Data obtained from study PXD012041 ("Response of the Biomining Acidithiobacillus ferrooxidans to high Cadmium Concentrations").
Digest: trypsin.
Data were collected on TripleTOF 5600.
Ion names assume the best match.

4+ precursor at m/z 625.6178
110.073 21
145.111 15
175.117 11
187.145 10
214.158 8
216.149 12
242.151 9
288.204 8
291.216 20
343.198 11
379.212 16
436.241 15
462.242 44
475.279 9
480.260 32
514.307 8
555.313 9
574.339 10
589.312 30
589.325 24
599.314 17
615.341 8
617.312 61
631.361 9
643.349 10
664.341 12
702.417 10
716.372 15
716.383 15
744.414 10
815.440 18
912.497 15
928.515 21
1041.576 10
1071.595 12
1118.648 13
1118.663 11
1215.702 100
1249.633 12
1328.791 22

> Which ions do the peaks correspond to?
175.117 y1 | 288.204 y2 | 702.417 y6 | 1118.663 y9 | 1215.702 y10 | 1328.791 y11 | 216.149 b1 | 379.212 b2 | 480.260 b3 | 617.312 b4 | 716.383 b5 | 343.198 y6-NH3++ | 462.242 b3-H2O | 599.314 b4-H2O | 912.497 b7-H2O | 1041.576 b17-NH3++ | 242.151 LQ internal | 514.307 PGSK(itraq4) internal | 643.349 PGSK(itraq4)E internal | 110.073 H immonium

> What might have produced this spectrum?
(itraq4)-AYTHVITLQLPGSK(itraq4)ETALIR 0.99

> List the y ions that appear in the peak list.
y1, y2, y6, y9, y10 and y11.

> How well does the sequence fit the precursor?
We calculate m/z 625.6189, so the error is -1.7 ppm.

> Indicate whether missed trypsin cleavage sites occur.
Missed after K14; count 1.

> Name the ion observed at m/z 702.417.
Ion y6 is the peak at m/z 702.417: the last 6 residues (ETALIR), charge 1+.